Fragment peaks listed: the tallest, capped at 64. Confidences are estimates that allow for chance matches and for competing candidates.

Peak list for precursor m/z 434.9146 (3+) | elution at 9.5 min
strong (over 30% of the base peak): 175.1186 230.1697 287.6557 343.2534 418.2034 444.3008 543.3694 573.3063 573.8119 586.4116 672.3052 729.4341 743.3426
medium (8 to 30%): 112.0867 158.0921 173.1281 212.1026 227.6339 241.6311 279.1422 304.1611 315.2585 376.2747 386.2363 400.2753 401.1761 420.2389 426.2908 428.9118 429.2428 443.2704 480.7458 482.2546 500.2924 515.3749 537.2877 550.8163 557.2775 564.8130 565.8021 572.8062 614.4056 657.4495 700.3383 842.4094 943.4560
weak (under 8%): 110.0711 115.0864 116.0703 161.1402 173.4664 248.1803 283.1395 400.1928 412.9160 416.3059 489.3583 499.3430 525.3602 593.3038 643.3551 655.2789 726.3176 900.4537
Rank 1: (tmt)-LTVADRNER
Probability correct: 99%
Could also be: n/a
Modifications: a TMT 6/10/11-plex tag on the N-terminus
Elemental formula: C51[13C]4H96N17[15N]O18
Error: -2.7 ppm
Bonds covered: 8 of 8
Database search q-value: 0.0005
Species: Chaetomium thermophilum
Fragment annotation: 112.09 imm R-NH3, 158.09 y1-NH3, 175.12 y1, 230.17 intact tag, 279.14 y4-NH3(2+), 287.66 y4(2+), 304.16 y2, 315.26 a1, 343.25 b1, 400.19 y3-H2O, 401.18 y3-NH3, 416.31 a2, 418.20 y3, 426.29 b2-H2O, 428.91 p-H2O(3+), 429.24 p-NH3(3+), 443.27 b6(2+), 444.30 b2, 480.75 y8(2+), 500.29 b7(2+), 515.37 a3, 525.36 b3-H2O, 543.37 b3, 557.28 y4-NH3, 564.81 b8(2+), 586.41 a4, 614.41 b4, 672.31 y5-NH3, 729.43 b5, 743.34 y6-NH3, 842.41 y7-NH3, 943.46 y8-NH3

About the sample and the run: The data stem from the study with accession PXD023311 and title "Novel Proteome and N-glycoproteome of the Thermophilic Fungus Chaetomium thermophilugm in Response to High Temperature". Organism: Thermochaetoides thermophila. Sample conditions: strain: CGMCC 3.17990; material: mycelium; medium: CCM medium; time: 3 days growth; temperature: 30, 50 and 55 °C mixed in one TMT set; fraction: 2. Proteolysis: trypsin. For these measurements the instrument was Q Exactive Plus and fragmentation was done by HCD.